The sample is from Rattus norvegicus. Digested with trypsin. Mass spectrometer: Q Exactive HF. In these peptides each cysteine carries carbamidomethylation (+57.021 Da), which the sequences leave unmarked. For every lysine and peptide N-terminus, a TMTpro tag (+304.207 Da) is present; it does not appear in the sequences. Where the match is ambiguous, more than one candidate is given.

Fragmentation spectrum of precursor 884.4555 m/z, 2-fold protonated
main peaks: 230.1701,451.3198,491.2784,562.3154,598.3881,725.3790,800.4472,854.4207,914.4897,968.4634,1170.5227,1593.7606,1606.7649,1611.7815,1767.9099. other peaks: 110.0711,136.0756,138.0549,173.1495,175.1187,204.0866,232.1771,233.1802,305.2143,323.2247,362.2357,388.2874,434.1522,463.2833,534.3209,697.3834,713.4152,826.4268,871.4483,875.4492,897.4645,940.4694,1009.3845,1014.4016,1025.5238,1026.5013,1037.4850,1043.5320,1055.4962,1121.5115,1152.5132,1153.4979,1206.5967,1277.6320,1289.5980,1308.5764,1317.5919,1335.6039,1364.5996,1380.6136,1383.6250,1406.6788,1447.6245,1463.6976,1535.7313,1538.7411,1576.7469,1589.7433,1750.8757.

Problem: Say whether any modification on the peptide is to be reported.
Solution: No reportable modification.

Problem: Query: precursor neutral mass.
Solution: 1766.896 Da = 2 × (m/z − 1.00728).

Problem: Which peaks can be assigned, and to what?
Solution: 451.3198 [y1], 598.3881 [y2], 713.4152 [y3], 800.4472 [y4], 914.4897 [y5], 1043.5320 [y6], 1206.5967 [y7], 1277.6320 [y8], 1406.6788 [y9], 362.2357 [b1], 491.2784 [b2], 562.3154 [b3], 725.3790 [b4], 854.4207 [b5], 968.4634 [b6], 1055.4962 [b7], 1170.5227 [b8], 1317.5919 [b9], 897.4645 [y5-NH3], 1025.5238 [y6-H2O], 1026.5013 [y6-NH3], 1037.4850 [b7-H2O], 1152.5132 [b8-H2O], 1153.4979 [b8-NH3], 463.2833 [a2], 534.3209 [a3], 697.3834 [a4], 826.4268 [a5], 940.4694 [a6], 1289.5980 [a9], 875.4492 [precursor-H2O^2+], 1767.9099 [precursor], 136.0756 [Y immonium], 305.2143 [cleaved tag]

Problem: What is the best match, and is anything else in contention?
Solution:
  GEAYENSDFK - 99%

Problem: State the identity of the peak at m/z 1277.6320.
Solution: mz=1277.6320; ion=y8; description=the last 8 residues (AYENSDFK), charge 1+

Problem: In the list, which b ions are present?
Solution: b1, b2, b3, b4, b5, b6, b7, b8 and b9.

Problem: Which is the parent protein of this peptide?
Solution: G-protein coupled receptor-associated sorting protein 1 (Gprasp1, Q920R4), residues 181 to 190.